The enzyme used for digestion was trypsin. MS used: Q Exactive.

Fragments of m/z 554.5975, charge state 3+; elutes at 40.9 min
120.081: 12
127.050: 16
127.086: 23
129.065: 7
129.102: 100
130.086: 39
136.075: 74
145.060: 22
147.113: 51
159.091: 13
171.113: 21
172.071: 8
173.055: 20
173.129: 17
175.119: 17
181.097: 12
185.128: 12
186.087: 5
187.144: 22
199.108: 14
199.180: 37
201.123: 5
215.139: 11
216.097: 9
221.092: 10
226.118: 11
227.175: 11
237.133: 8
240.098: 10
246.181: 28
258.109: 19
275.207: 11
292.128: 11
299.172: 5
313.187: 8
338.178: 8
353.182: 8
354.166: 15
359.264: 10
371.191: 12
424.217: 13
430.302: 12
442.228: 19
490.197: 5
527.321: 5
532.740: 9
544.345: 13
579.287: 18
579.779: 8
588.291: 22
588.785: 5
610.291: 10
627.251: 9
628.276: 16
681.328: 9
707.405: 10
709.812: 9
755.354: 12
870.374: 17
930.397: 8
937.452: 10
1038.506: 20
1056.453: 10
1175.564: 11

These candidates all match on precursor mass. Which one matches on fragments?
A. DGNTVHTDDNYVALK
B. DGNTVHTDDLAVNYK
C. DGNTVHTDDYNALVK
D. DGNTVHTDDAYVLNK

C, DGNTVHTDDYNALVK. Series b and y, matched ions: 8 for A, 8 for B, 11 for C and 7 for D.

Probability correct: 99%
Peak labels:
* 147.11 = y1
* 246.18 = y2
* 359.26 = y3
* 430.30 = y4
* 544.35 = y5
* 707.41 = y6
* 937.45 = y8
* 1038.51 = y9
* 1175.56 = y10
* 588.29 = y10^2+
* 173.06 = b2
* 129.10 = y1-H2O
* 130.09 = y1-NH3
* 527.32 = y5-NH3
* 579.29 = y10-H2O^2+
* 579.78 = y10-NH3^2+
* 145.06 = a2
* 299.17 = internal NAL
* 338.18 = internal TVH
* 136.08 = imm. Y